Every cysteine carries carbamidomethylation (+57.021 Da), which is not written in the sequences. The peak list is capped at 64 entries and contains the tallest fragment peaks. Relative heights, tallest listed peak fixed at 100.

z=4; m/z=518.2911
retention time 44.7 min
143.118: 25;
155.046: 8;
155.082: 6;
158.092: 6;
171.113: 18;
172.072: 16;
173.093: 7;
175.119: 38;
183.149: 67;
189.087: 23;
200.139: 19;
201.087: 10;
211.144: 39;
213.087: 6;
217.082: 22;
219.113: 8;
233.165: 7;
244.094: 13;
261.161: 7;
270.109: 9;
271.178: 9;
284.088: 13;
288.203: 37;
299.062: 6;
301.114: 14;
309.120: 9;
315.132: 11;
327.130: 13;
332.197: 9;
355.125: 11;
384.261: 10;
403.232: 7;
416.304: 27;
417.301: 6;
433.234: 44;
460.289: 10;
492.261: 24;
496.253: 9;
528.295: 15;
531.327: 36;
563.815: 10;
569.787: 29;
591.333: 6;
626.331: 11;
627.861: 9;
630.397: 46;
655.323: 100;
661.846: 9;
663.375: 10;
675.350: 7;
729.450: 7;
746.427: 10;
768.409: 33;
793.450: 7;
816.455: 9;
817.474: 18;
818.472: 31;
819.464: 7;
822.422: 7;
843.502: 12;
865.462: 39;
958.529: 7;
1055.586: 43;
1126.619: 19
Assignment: LGNEAFLAKAPDNVVDKIR
Chance of being right: 0.99
Mods: none
Formula: C92H152N26O28
Monoisotopic mass: 2069.1269 Da
Share of listed intensity explained: 41%
Bonds covered: 14 of 18
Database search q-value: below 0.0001
Explained peaks:
143.118: 25 a2;
155.046: 8 unknown;
155.082: 6 unknown;
158.092: 6 y1-NH3;
171.113: 18 b2;
172.072: 16 unknown;
173.093: 7 unknown;
175.119: 38 y1;
183.149: 67 unknown;
189.087: 23 unknown;
200.139: 19 y3-NH3^2+;
201.087: 10 unknown;
211.144: 39 unknown;
213.087: 6 unknown;
217.082: 22 unknown;
219.113: 8 unknown;
233.165: 7 unknown;
244.094: 13 unknown;
261.161: 7 unknown;
270.109: 9 unknown;
271.178: 9 y2-NH3;
284.088: 13 unknown;
288.203: 37 y2;
299.062: 6 unknown;
301.114: 14 GNE internal;
309.120: 9 unknown;
315.132: 11 NEA internal;
327.130: 13 PDN internal;
332.197: 9 AFL internal;
355.125: 11 unknown;
384.261: 10 LAKA internal;
403.232: 7 AFLA internal;
416.304: 27 y3;
417.301: 6 unknown;
433.234: 44 unknown;
460.289: 10 FLAK internal;
492.261: 24 unknown;
496.253: 9 unknown;
528.295: 15 y9^2+;
531.327: 36 y4;
563.815: 10 y10^2+;
569.787: 29 unknown;
591.333: 6 unknown;
626.331: 11 unknown;
627.861: 9 y11^2+;
630.397: 46 y5;
655.323: 100 unknown;
661.846: 9 unknown;
663.375: 10 y12^2+;
675.350: 7 unknown;
729.450: 7 y6;
746.427: 10 unknown;
768.409: 33 unknown;
793.450: 7 y14^2+;
816.455: 9 unknown;
817.474: 18 unknown;
818.472: 31 unknown;
819.464: 7 unknown;
822.422: 7 unknown;
843.502: 12 y7;
865.462: 39 unknown;
958.529: 7 y8;
1055.586: 43 y9;
1126.619: 19 y10

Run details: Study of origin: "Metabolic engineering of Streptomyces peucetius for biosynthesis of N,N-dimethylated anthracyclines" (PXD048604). The sample was sourced from Streptomyces peucetius subsp. caesius. Digested with trypsin. Measured on Q Exactive HF (HCD).